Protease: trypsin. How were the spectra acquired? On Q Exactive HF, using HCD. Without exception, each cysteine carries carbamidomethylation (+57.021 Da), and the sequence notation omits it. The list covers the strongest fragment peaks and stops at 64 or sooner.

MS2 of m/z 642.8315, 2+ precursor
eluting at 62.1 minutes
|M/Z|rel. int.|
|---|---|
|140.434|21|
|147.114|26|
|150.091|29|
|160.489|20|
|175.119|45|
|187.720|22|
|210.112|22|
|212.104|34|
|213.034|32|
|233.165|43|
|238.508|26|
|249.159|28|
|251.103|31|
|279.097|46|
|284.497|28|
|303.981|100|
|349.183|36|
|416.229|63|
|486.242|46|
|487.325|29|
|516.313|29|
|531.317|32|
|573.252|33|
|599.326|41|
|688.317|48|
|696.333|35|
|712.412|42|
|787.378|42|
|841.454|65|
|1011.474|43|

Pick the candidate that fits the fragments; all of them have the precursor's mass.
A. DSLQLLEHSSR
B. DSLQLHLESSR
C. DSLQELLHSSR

Chosen: C (DSLQELLHSSR). Matches (b and y ions) = 4 for A, 3 for B and 7 for C.

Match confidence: 99%
Fragment assignments: 175.12 = y1; 349.18 = y3; 486.24 = y4; 573.25 = b5; 599.33 = y5; 712.41 = y6; 841.45 = y7